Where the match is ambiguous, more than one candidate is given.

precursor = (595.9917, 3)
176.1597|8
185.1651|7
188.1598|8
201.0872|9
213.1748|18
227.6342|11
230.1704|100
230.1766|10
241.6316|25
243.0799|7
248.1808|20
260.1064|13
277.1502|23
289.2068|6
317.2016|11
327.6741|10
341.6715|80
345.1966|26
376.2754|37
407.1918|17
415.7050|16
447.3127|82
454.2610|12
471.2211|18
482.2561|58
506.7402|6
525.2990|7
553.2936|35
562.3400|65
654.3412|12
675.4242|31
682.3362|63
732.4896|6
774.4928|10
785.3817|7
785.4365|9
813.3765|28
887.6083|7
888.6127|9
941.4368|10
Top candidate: [TMT6plex]-DHAEMQAVIDAK[TMT6plex]
Confidence: 99%
Modifications: a TMT 6/10/11-plex tag on the N-terminus and a TMT 6/10/11-plex tag on K12
Mass error: +2.0 ppm
Share of listed intensity explained: 84%
Bond coverage: 11 of 11
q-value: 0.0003
Protein: RAS protein activator like 2 (Rasal2, E9PW37)
Location: 1214-1225
Order taken from the database: none
Explained peaks:
176.1597|8 = unknown
185.1651|7 = unknown
188.1598|8 = unknown
201.0872|9 = AE internal
213.1748|18 = unknown
227.6342|11 = unknown
230.1704|100 = tag ion
230.1766|10 = unknown
241.6316|25 = b2(2+)
243.0799|7 = unknown
248.1808|20 = unknown
260.1064|13 = MQ internal
277.1502|23 = b3(2+)
289.2068|6 = unknown
317.2016|11 = a1
327.6741|10 = unknown
341.6715|80 = b4(2+)
345.1966|26 = b1
376.2754|37 = y1
407.1918|17 = b5(2+)
415.7050|16 = unknown
447.3127|82 = y2
454.2610|12 = a2
471.2211|18 = b6(2+)
482.2561|58 = b2
506.7402|6 = b7(2+)
525.2990|7 = a3
553.2936|35 = b3
562.3400|65 = y3
654.3412|12 = a4
675.4242|31 = y4
682.3362|63 = b4
732.4896|6 = unknown
774.4928|10 = y5
785.3817|7 = a5
785.4365|9 = unknown
813.3765|28 = b5
887.6083|7 = unknown
888.6127|9 = unknown
941.4368|10 = b6

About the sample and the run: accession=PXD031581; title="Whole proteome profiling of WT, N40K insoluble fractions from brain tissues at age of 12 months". Organism(s): Mus musculus. Conditions of this sample: run type: fraction series; material: hippocampus; time: 12 months of age; extract: RIPA-insoluble fraction (8 M urea, 2% SDS); tmt mix: wild type and N40K transgenic; fraction: 32. The proteins were cleaved with trypsin. Recorded with HCD fragmentation (instrument: Q Exactive HF).